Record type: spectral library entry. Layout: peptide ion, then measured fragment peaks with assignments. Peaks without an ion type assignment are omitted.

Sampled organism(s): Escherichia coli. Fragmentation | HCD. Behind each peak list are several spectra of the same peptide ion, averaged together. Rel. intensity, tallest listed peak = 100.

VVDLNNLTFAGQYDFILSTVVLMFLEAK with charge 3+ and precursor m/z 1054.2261
mz[218.152]=32 "y2"
mz[227.177]=14 "IL internal"
mz[229.120]=15 "DL internal"
mz[243.135]=16 "LE internal"
mz[257.126]=13 "AGQ internal"
mz[314.173]=32 "b3"
mz[329.184]=34 "y3-H2O"
mz[347.195]=38 "y3"
mz[376.189]=18 "DFI internal"
mz[427.262]=15 "b4"
mz[455.269]=18 "LNNL internal"
mz[460.280]=38 "y4"
mz[464.180]=17 "GQYD internal"
mz[607.352]=48 "y5"
mz[655.344]=20 "b6"
mz[738.390]=66 "y6"
mz[751.402]=26 "b7-NH3"
mz[768.432]=43 "b7"
mz[834.453]=17 "y7-NH3"
mz[851.473]=64 "y7"
mz[869.475]=25 "b8"
mz[950.545]=100 "y8"
mz[998.536]=20 "b9-H2O"
mz[999.530]=21 "b9-NH3"
mz[1016.544]=22 "b9"
mz[1049.608]=48 "y9"
mz[1070.565]=23 "b10-NH3"
mz[1087.584]=30 "b10"
mz[1150.657]=46 "y10"
mz[1237.694]=98 "y11"
mz[1272.665]=17 "b12"
mz[1350.781]=76 "y12"
mz[1550.762]=23 "b14"
Confidence: 99%

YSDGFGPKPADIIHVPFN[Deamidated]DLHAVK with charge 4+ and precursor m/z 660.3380
mz[197.128]=2 "VP internal"
mz[209.140]=8 "HV-CO internal"
mz[217.135]=7 "PF-CO internal"
mz[223.108]=30 "a2"
mz[237.135]=10 "HV internal"
mz[245.129]=4 "PF internal"
mz[246.181]=4 "y2"
mz[251.103]=12 "b2"
mz[283.176]=4 "GPK internal"
mz[284.124]=3 "PAD internal"
mz[284.185]=4 "y5 2+"
mz[317.219]=5 "y3"
mz[322.187]=2 "LHA internal"
mz[350.218]=2 "IHV internal"
mz[364.234]=3 "IIH internal"
mz[397.209]=2 "PADI internal"
mz[454.278]=7 "y4"
mz[475.181]=4 "PFN[Deamidated]D internal"
mz[500.249]=4 "b14 3+"
mz[521.273]=14 "y9 2+"
mz[639.337]=3 "y11 2+"
mz[682.390]=8 "y6"
mz[725.324]=7 "PFN[Deamidated]DLH internal"
mz[749.869]=4 "b14 2+"
mz[796.752]=3 "y22 3+"
mz[797.415]=17 "y7"
mz[799.404]=3 "b15 2+"
mz[825.762]=7 "y23 3+"
mz[893.978]=3 "y16 2+"
mz[894.481]=3 "y16 2+ M+1"
mz[944.483]=9 "y8"
mz[1023.528]=6 "y9-H2O"
mz[1041.538]=100 "y9"
mz[1135.508]=5 "b11"
mz[1140.605]=10 "y10"
mz[1248.595]=9 "b12"
mz[1277.666]=4 "y11"
mz[1361.675]=6 "b13"
Confidence: 99%

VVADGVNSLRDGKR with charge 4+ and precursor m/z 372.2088
mz[112.087]=8 "immonium R-NH3"
mz[129.102]=63 "GV-CO internal"
mz[143.118]=21 "VA-CO internal"
mz[157.096]=3 "GV internal"
mz[158.092]=15 "y1-NH3"
mz[159.076]=20 "AD-CO internal"
mz[171.113]=12 "VA internal"
mz[171.149]=82 "a2"
mz[175.119]=100 "y1"
mz[186.124]=6 "GK internal"
mz[187.071]=20 "AD internal"
mz[199.144]=23 "b2"
mz[244.093]=7 "ADG internal"
mz[297.156]=16 "NSL-H2O internal"
mz[315.167]=8 "NSL internal"
mz[360.235]=42 "y3"
mz[414.234]=6 "VNSL internal"
mz[457.250]=5 "y4-H2O"
mz[464.258]=6 "y8-H2O 2+"
mz[464.754]=13 "y8-NH3 2+"
mz[473.264]=71 "y8 2+"
mz[522.795]=5 "y9 2+"
mz[542.304]=7 "y10-H2O 2+"
mz[542.798]=11 "y10-NH3 2+"
mz[551.309]=76 "y10 2+"
mz[599.815]=9 "y11-H2O 2+"
mz[608.823]=53 "y11 2+"
mz[644.340]=17 "y12 2+"
Confidence: 99%

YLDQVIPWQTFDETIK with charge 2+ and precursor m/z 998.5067
mz[101.071]=5 "immonium Q"
mz[120.081]=7 "immonium F"
mz[129.102]=6 "y1-H2O"
mz[130.086]=3 "y1-NH3"
mz[136.076]=27 "immonium Y"
mz[147.113]=5 "y1"
mz[185.164]=3 "VI-CO internal"
mz[197.129]=3 "TI-H2O internal"
mz[200.139]=6 "QV-CO internal"
mz[213.159]=3 "VI internal"
mz[215.139]=8 "TI internal"
mz[228.134]=12 "QV internal"
mz[229.118]=2 "LD internal"
mz[244.092]=28 "DQ internal"
mz[249.160]=23 "a2"
mz[277.155]=23 "b2"
mz[284.138]=5 "PW internal"
mz[341.218]=4 "QVI internal"
mz[343.161]=30 "DQV internal"
mz[357.177]=15 "LDQ internal"
mz[361.245]=3 "y3"
mz[374.171]=2 "b3-H2O"
mz[392.182]=15 "b3"
mz[412.197]=11 "PWQ internal"
mz[490.288]=7 "y4"
mz[503.215]=3 "b4-NH3"
mz[513.245]=3 "PWQT internal"
mz[520.241]=20 "b4"
mz[591.313]=14 "a5"
mz[601.295]=6 "b5-H2O"
mz[602.281]=8 "b5-NH3"
mz[605.318]=7 "y5"
mz[619.309]=29 "b5"
mz[632.812]=2 "y10 2+"
mz[660.310]=3 "PWQTF internal"
mz[715.365]=3 "b6-NH3"
mz[732.391]=5 "b6"
mz[752.385]=7 "y6"
mz[775.337]=6 "PWQTFD internal"
mz[853.430]=12 "y7"
mz[964.464]=4 "y8-NH3"
mz[981.496]=7 "y8"
mz[1167.565]=4 "y9"
mz[1246.598]=5 "y10-H2O"
mz[1264.622]=100 "y10"
mz[1377.706]=18 "y11"
Confidence: 99%

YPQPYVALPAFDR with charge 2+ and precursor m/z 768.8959
mz[120.080]=9 "immonium F"
mz[136.074]=18 "immonium Y"
mz[175.117]=22 "y1"
mz[233.126]=18 "a2"
mz[261.120]=23 "b2"
mz[389.178]=18 "b3"
mz[605.297]=31 "y5"
mz[629.826]=16 "y11-H2O 2+"
mz[789.414]=30 "y7"
mz[888.482]=24 "y8"
mz[1051.548]=14 "y9"
mz[1148.595]=100 "y10"
mz[1276.655]=14 "y11"
Confidence: 99%